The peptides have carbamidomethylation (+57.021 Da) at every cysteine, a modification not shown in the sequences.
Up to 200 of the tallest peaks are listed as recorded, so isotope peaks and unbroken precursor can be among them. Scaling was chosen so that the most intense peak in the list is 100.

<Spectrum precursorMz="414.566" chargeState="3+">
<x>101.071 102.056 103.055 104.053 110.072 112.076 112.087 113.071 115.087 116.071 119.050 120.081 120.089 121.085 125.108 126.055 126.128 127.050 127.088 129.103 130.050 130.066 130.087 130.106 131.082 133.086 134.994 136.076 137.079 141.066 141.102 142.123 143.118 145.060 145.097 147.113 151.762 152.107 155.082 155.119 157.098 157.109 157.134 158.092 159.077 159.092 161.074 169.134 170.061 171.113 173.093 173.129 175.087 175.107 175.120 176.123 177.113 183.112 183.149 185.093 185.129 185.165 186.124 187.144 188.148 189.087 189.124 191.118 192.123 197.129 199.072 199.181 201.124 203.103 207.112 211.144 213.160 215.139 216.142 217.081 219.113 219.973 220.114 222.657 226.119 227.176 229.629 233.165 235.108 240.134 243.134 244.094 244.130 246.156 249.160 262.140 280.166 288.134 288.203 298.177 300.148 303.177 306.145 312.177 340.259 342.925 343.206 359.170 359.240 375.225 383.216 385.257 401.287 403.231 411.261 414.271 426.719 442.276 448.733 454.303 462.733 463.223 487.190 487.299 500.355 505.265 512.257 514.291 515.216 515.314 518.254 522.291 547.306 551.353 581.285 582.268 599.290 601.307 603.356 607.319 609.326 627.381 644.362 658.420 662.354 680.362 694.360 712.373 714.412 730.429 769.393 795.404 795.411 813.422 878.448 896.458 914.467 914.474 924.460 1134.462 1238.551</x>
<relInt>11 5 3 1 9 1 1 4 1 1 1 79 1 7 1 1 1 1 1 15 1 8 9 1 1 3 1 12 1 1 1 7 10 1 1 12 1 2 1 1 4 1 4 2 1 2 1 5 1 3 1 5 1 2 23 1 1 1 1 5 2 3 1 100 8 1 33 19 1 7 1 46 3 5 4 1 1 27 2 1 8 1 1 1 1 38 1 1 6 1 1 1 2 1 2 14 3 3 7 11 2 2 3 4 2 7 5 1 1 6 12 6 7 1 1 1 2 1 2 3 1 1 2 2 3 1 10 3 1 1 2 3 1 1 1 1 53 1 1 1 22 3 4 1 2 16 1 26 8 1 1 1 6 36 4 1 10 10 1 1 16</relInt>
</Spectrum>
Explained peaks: [(175.120, "y1+"), (312.177, "y2+"), (383.216, "y3+"), (512.257, "y4+"), (599.290, "y5+"), (300.148, "y5++"), (712.373, "y6+"), (813.422, "y7+"), (914.467, "y8+"), (215.139, "b2+"), (730.429, "b7+"), (157.109, "y1-H2O+"), (158.092, "y1-NH3+"), (581.285, "y5-H2O+"), (582.268, "y5-NH3+"), (694.360, "y6-H2O+"), (795.411, "y7-H2O+"), (896.458, "y8-H2O+"), (448.733, "y8-H2O++"), (197.129, "b2-H2O+"), (411.261, "b4-H2O+"), (187.144, "a2+"), (102.056, "imm E"), (110.072, "imm H"), (112.087, "imm R-NH3"), (176.123, "y1+ isotope"), (188.148, "a2+ isotope"), (216.142, "b2+ isotope")]
Putative peptide: TLLTTLSEAHR
Probability: 99%
Alternative assignments: n/a
Mods: none
Formula: C53H92N16O18
Backbone bonds with an ion: 9 of 10
Observed mass: 1240.676 Da

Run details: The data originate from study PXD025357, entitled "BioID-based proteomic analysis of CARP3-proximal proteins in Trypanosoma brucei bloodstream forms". The sample comes from Trypanosoma brucei. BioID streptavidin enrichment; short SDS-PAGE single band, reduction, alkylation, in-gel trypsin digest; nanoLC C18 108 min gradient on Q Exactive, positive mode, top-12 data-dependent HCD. The proteins were cleaved with trypsin. Note that the instrument was Q Exactive. Processing: isotope clusters collapsed and converted to charge 1; other peaks left as measured.